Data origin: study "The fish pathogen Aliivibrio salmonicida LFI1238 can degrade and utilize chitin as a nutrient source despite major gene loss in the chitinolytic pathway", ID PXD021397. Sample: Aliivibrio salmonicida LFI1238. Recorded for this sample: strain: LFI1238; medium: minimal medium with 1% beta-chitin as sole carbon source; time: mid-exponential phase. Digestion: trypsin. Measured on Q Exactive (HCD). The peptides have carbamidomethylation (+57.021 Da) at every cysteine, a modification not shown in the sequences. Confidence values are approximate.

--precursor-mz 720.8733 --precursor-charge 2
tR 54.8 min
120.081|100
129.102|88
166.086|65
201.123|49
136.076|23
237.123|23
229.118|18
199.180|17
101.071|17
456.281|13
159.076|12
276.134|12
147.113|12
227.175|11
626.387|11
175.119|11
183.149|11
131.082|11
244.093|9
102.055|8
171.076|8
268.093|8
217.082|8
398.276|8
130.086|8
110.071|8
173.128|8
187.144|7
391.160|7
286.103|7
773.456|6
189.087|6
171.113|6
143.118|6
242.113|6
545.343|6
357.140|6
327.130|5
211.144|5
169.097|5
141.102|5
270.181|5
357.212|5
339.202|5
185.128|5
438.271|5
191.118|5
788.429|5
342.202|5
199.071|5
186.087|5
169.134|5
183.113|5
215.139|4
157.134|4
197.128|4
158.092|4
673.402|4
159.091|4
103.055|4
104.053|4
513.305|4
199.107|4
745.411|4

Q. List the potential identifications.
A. DLKVGLFQDTSAF (0.99)

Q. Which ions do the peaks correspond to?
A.
166.086,y1
237.123,y2
229.118,b2
357.212,b3
456.281,b4
513.305,b5
626.387,b6
773.456,b7
339.202,b3-H2O
438.271,b4-H2O
201.123,a2
270.181,internal VGL
391.160,internal FQD
398.276,internal LKVG
101.071,immonium Q
120.081,immonium F

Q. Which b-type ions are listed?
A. b2, b3, b4, b5, b6 and b7.